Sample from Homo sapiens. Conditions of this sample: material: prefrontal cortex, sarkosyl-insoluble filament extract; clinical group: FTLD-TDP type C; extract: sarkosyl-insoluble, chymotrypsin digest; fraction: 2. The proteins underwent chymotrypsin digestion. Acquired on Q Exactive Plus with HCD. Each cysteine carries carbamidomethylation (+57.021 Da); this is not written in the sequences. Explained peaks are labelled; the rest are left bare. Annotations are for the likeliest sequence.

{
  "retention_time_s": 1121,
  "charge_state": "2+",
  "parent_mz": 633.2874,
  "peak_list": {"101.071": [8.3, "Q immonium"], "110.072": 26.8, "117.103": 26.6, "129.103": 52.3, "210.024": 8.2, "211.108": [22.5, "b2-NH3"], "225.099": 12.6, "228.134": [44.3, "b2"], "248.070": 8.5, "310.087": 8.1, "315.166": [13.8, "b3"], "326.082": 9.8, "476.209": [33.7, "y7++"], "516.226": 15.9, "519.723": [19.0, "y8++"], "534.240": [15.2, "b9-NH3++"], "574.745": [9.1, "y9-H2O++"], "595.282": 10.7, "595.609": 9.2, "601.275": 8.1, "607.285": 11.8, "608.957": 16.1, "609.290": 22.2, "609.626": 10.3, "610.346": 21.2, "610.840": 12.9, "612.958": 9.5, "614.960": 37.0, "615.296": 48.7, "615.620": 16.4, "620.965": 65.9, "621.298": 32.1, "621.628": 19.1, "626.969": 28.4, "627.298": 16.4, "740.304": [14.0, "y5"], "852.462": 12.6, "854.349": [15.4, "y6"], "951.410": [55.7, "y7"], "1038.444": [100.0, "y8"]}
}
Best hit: VQSPNCNQRY (fairly high)
PTMs: only the fixed ones
Monoisotopic mass: 1264.5619 Da
Backbone bonds with an ion: 4 of 9
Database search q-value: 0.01
Stretches of unproven order: V1-Q2, C6-Y10